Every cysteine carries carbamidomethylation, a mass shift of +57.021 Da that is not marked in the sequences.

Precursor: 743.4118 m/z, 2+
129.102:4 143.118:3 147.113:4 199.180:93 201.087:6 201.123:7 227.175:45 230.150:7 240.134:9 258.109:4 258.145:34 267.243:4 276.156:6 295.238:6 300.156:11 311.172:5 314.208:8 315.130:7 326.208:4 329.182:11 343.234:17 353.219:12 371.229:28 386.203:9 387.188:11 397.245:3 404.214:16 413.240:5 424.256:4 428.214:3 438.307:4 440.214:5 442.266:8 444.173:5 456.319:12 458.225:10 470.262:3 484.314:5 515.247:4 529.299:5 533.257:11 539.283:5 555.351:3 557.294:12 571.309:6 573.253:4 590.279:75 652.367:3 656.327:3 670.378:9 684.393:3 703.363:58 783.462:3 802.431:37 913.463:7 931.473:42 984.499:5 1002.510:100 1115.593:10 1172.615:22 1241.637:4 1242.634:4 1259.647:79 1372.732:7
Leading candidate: ILSGIAEVIGEQEK [confident, 99%]
Modifications: none
Monoisotopic mass: 1484.8086 Da
Error: +0.3 ppm
Share of listed intensity explained: 88%
Protein: Histidine--tRNA ligase (hisS, A0A0S3UHC6)
Protein positions: 187-200
Organism: Prevotella intermedia
Order not shown by the fragments: none
Assignments: y1-H2O+ 129.102; y1+ 147.113; a2+ 199.180; int. AE 201.087; int. LS 201.123; b2+ 227.175; int. EQ 258.109; y2-H2O+ 258.145; y2+ 276.156; int. AEV 300.156; b3+ 314.208; int. GEQ 315.130; int. SGIA 329.182; a4+ 343.234; b4-H2O+ 353.219; b4+ 371.229; y3-H2O+ 386.203; y3-NH3+ 387.188; y3+ 404.214; int. IAEV 413.240; int. IGEQ 428.214; int. GEQE 444.173; a5+ 456.319; b5+ 484.314; y4-H2O+ 515.247; y4+ 533.257; b6+ 555.351; y5-NH3+ 573.253; y5+ 590.279; b7+ 684.393; y6+ 703.363; b8+ 783.462; y7+ 802.431; y8-H2O+ 913.463; y8+ 931.473; y9-H2O+ 984.499; y9+ 1002.510; y10+ 1115.593; y11+ 1172.615; y12-H2O+ 1241.637; y12-H2O+ isotope 1242.634; y12+ 1259.647; y13+ 1372.732

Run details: The sample originates from Prevotella intermedia ATCC 25611 = DSM 20706. Conditions of this sample: strain: ATCC 25611; medium: brain-heart infusion and tryptic soy broth with hemin, vitamin K and cysteine; time: 24 h growth. enzyme=trypsin. Acquired on Orbitrap Fusion Lumos.